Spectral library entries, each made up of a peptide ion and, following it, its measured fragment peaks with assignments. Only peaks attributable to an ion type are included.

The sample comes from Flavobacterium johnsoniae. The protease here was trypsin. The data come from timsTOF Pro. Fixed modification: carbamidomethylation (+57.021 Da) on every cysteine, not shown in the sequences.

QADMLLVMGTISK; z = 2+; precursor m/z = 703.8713
297.115	149	b3-H2O+
429.143	192	b4-NH3+
505.298	399	y5+
542.229	437	b5-NH3+
636.336	334	y6+
655.306	139	b6-NH3+
694.868	307	parent-H2O++
695.369	464	parent-NH3++
735.409	999	y7+
754.375	80	b7-NH3+
771.404	124	b7+
848.492	591	y8+
942.442	153	b9-NH3+
961.573	310	y9+
1207.642	81	y11+
Confidence: 0.99

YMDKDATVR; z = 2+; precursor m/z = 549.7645
257.165	33	y2-NH3+
267.112	76	a2+
358.203	18	y3-NH3+
375.238	15	y3+
430.195	39	int(DKDA)
446.271	82	y4+
468.234	90	y8++
538.235	16	b4+
541.259	38	parent-NH3++
561.301	250	y5+
653.250	15	b5+
689.397	76	y6+
706.275	19	b6-H2O+
786.420	30	y7-H2O+
804.420	518	y7+
807.336	21	b7-H2O+
917.452	18	y8-H2O+
935.458	113	y8+
1098.526	999	parent+
Confidence: 0.99

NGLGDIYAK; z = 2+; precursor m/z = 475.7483
268.127	74	b3-NH3+
277.154	57	int(IY)
286.138	42	int(LGD)
324.165	25	b4-H2O+
381.213	147	y3+
466.746	62	parent-H2O++
494.303	20	y4+
552.280	35	b6-H2O+
609.332	80	y5+
666.346	999	y6+
779.422	120	y7+
836.453	153	y8+
Confidence: 0.99